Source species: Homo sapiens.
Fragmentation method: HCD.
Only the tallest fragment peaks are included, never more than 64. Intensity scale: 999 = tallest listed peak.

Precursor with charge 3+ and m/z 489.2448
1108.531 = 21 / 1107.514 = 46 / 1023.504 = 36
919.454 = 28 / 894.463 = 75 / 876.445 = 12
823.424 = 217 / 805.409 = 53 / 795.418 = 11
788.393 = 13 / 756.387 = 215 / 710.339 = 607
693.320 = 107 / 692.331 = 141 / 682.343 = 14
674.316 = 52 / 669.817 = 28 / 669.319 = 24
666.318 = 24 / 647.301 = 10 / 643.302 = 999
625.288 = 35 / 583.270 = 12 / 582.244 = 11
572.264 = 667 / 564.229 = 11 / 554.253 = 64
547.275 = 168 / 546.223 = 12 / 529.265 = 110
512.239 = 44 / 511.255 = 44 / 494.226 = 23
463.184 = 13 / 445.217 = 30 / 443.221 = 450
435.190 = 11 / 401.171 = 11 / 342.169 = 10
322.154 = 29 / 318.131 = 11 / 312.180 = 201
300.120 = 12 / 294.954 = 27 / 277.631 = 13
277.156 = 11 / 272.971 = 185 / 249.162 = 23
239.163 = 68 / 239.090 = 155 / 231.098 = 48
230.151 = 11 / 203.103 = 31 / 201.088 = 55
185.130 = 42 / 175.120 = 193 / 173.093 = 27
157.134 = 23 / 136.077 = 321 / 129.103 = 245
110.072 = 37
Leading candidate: KTESTYLAEMHR (prob. 0.99)
Modifications: none
Chemical formula: C62H100N18O21S
Theoretical neutral mass: 1464.7031 Da
Precursor mass error: +6.4 ppm
Share of listed intensity explained: 81%
Source protein: Protein Aster-B (GRAMD1B, Q3KR37)
Explained peaks:
110.072  H immonium
136.077  Y immonium
157.134  internal LA-CO
173.093  internal AE-CO
175.120  y1
185.130  internal LA
201.088  internal AE
203.103  internal TE-CO
230.151  b2
231.098  internal TE
249.162  internal YL-CO
277.156  internal YL
277.631  y4-H2O^2+
300.120  internal TES-H2O
312.180  y2
318.131  internal TES
322.154  y5^2+
342.169  b3-NH3
443.221  y3
445.217  internal LAEM
529.265  b5-H2O
547.275  b5
554.253  y4-H2O
572.264  y4
625.288  y5-H2O
643.302  y5
669.319  y11^2+
669.817  y11^2+ M+1
682.343  a6
692.331  b6-H2O
710.339  b6
756.387  y6
805.409  b7-H2O
823.424  b7
876.445  b8-H2O
894.463  b8
919.454  y7
1023.504  b9